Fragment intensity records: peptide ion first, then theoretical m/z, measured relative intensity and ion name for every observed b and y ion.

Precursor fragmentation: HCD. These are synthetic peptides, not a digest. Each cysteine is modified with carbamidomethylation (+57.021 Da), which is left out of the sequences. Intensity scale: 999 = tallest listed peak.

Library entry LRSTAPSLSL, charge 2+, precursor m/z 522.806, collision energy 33
132.102(420) y1
219.134(999) y2
270.192(30) b2
313.685(70) b6^2
332.218(30) y3
357.201(60) b7^2
413.743(30) b8^2
457.259(80) b9^2
458.272(60) b4
516.303(70) y5
529.309(629) b5
626.362(40) b6
713.394(939) b7
826.478(849) b8
913.510(280) b9

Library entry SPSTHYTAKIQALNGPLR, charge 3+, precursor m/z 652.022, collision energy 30
175.119(636) y1
185.092(363) b2
442.277(454) y4
543.783(272) b10^2
555.343(182) y10^2
556.320(818) y5
607.812(272) b11^2
641.385(182) y12^2
669.404(636) y6
673.294(182) b6
722.917(454) y13^2
740.441(999) y7
774.342(91) b7
791.447(454) y14^2
841.970(91) y15^2
845.379(272) b8
868.500(908) y8
885.487(363) y16^2
890.473(182) b17^2
973.474(182) b9
981.584(272) y9

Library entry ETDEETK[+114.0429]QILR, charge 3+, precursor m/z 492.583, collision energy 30
175.119(360) y1
201.147(40) y3^2
231.098(90) b2
288.203(549) y2
386.245(210) y5^2
401.287(609) y3
436.769(190) y6^2
501.291(30) y7^2
529.346(999) y4
565.812(60) y8^2
623.325(120) y9^2
771.484(90) y5
872.531(90) y6
1001.574(40) y7

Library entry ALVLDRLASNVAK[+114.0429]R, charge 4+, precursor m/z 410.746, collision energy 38
175.119(390) y1
185.128(370) b2
284.197(30) b3
294.185(10) y4^2
417.257(360) y2
488.294(999) y3
489.288(220) b13^3
564.833(190) y9^2
587.362(230) y4
622.347(270) y10^2
668.409(90) b6
678.889(480) y11^2
701.405(90) y5
728.423(100) y12^2
788.437(100) y6
859.474(90) y7
939.562(30) b9
972.559(50) y8
1053.605(30) b10

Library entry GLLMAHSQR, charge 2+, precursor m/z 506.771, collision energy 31
171.113(250) b2
175.119(110) y1
264.138(150) y4^2
284.197(470) b3
299.656(140) y5^2
303.178(40) y2
365.177(330) y6^2
390.210(300) y3
415.237(20) b4
421.719(539) y7^2
478.261(60) y8^2
527.268(589) y4
598.306(999) y5
623.333(20) b6
729.346(979) y6
842.430(430) y7

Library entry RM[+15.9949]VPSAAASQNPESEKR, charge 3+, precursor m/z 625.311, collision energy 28
175.119(20) y1
329.671(30) b6^2
365.189(180) b7^2
400.708(230) b8^2
403.212(30) b3
430.217(410) y7^2
444.224(90) b9^2
587.297(60) b5
658.334(150) b6
729.371(250) b7
800.408(210) b8
859.427(999) y7
887.440(110) b9
987.485(100) y8
1015.499(180) b10
1074.517(60) y9
1145.555(20) y10

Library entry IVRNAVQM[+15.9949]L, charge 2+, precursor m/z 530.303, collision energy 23
132.102(31) y1
213.160(82) b2
279.137(693) y2
327.208(10) b6^2
369.261(82) b3
391.238(326) b7^2
407.196(336) y3
464.755(958) b8^2
473.761(20) y8^2
483.304(31) b4
506.264(61) y4
554.341(143) b5
653.409(877) b6
691.344(41) y6
781.468(999) b7
847.445(214) y7
928.503(133) b8
946.514(51) y8

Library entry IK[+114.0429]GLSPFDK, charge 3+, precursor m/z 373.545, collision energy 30
147.113(410) y1
207.129(20) b3^2
253.634(669) y4^2
262.140(689) y2
297.150(40) y5^2
307.187(20) b5^2
356.229(90) b2
409.208(689) y3
413.251(270) b3
503.272(10) y8^2
506.261(999) y4
526.335(140) b4
593.293(330) y5
613.367(70) b5
706.377(30) y6
763.398(160) y7

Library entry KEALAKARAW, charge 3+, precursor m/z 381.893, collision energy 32
205.097(50) y1
258.145(50) b2
276.134(70) y2
316.187(70) y5^2
329.182(60) b3
351.706(100) y6^2
408.248(90) y7^2
432.235(120) y3
442.266(50) b4
443.767(70) y8^2
503.272(999) y4
508.288(130) y9^2
631.367(460) y5
702.405(450) y6
815.489(140) y7

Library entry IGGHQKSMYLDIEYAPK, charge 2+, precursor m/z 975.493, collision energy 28
147.113(60) y1
244.166(999) y2
315.203(360) y3
365.193(220) b4
478.266(200) y4
493.252(310) b5
607.309(110) y5
615.800(140) b11^2
621.347(140) b6
672.342(80) b12^2
720.393(180) y6
736.864(190) b13^2
835.420(50) y7
839.419(110) b8
853.914(180) b15^2
890.440(70) y15^2
948.504(40) y8
1002.483(110) b9
1115.567(50) b10
1230.594(110) b11
1242.608(70) y10
1329.640(170) y11
1343.678(40) b12
1457.734(50) y12
1472.720(110) b13
1706.821(50) b15

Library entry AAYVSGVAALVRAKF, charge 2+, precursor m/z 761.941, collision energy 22
306.145(999) b3
648.335(500) b7
679.401(500) b14^2
690.904(500) y13^2
875.546(999) y8
1118.668(999) y11

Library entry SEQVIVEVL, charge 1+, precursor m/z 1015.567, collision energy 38
132.102(20) y1
217.082(300) b2
231.170(20) y2
345.140(999) b3
444.209(460) b4
557.293(60) b5